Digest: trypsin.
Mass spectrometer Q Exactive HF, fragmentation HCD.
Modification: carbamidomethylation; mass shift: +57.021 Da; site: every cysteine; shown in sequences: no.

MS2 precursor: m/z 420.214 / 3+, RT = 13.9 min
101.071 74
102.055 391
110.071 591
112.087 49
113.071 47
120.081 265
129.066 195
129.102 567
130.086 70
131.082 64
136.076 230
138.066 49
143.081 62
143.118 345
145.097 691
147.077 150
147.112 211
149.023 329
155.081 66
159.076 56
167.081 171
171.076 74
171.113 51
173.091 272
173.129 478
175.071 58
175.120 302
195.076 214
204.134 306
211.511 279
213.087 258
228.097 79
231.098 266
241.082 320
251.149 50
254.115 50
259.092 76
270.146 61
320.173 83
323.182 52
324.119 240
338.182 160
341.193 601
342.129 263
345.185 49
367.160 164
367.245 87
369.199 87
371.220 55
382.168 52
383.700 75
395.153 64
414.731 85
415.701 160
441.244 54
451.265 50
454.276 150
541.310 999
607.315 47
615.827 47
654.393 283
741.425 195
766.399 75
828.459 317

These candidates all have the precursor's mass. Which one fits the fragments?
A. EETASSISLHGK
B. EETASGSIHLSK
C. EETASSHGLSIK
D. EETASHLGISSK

A

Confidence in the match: 0.99
What each peak is:
* 147.112 = y1
* 204.134 = y2
* 341.193 = y3
* 454.276 = y4
* 541.310 = y5
* 654.393 = y6
* 741.425 = y7
* 371.220 = y7^2
* 828.459 = y8
* 414.731 = y8^2
* 259.092 = b2
* 129.102 = y1-H2O
* 130.086 = y1-NH3
* 323.182 = y3-H2O
* 441.244 = y9-H2O^2
* 241.082 = b2-H2O
* 342.129 = b3-H2O
* 102.055 = a1
* 231.098 = a2
* 131.082 = internal AS-CO
* 145.097 = internal TA-CO
* 147.077 = internal SS-CO
* 155.081 = internal TA-H2O
* 159.076 = internal AS
* 173.091 = internal TA
* 175.071 = internal SS
* 251.149 = internal LH
* 320.173 = internal SLH-H2O
* 338.182 = internal SLH
* 451.265 = internal ISLH
* 110.071 = H immonium